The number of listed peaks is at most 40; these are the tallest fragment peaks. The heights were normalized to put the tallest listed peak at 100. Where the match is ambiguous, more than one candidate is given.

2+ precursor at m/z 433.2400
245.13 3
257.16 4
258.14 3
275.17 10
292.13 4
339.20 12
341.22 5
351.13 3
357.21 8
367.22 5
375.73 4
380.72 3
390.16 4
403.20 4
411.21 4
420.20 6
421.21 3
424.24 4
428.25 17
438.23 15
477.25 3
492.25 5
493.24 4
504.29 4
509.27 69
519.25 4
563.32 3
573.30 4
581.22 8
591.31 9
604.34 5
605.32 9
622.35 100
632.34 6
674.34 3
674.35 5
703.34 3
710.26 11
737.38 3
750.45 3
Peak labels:
- 275.17: y2
- 438.23: y3
- 509.27: y4
- 622.35: y5
- 750.45: y6
- 375.73: y6^2+
- 357.21: b3
- 428.25: b4
- 591.31: b5
- 257.16: y2-H2O
- 258.14: y2-NH3
- 421.21: y3-NH3
- 492.25: y4-NH3
- 605.32: y5-NH3
- 367.22: y6-NH3^2+
- 339.20: b3-H2O
- 573.30: b5-H2O
- 563.32: a5
- 424.24: prec-H2O^2+
- 292.13: internal YQ
Peptide matches:
  DKLAYQK, probability 0.99
PTMs: none
Elemental formula: C39H64N10O12
Monoisotopic mass: 864.4705 Da
Intensity explained: 76%
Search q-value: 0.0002
Protein: Tapemeasure protein (22, Q9B099)
Position in protein: 710-716
Organism: Mycobacterium phage

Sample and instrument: Derived from Mycobacterium phage Bxb1. The peptides result from digestion with trypsin. Note that the instrument was timsTOF Pro 2.